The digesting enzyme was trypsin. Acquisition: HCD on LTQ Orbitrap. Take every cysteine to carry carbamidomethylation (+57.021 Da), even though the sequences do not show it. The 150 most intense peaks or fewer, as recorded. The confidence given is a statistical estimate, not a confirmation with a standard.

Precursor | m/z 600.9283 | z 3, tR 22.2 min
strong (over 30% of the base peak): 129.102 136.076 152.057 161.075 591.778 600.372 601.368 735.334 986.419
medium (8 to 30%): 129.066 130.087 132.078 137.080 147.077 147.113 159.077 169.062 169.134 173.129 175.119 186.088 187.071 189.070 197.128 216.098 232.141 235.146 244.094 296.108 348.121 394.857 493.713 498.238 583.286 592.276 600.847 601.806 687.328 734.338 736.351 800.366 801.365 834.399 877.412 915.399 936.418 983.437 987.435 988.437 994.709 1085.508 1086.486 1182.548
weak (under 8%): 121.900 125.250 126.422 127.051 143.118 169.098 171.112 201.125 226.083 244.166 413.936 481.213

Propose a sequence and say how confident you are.
GMGEEDPVADNSTHEGR
ID confidence: very high
Other contenders: nothing close

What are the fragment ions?
175.119 y1, 232.141 y2, 498.238 y4, 800.366 y7, 915.399 y8, 986.419 y9, 493.713 y9++, 1085.508 y10, 1182.548 y11, 591.778 y11++, 189.070 b2, 481.213 y4-NH3, 161.075 a2, 592.276 y11++ M+1, 801.365 y7 M+1

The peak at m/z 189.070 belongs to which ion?
At m/z 189.070 the ion is b2, which denotes the first 2 residues (GM), charge 1+.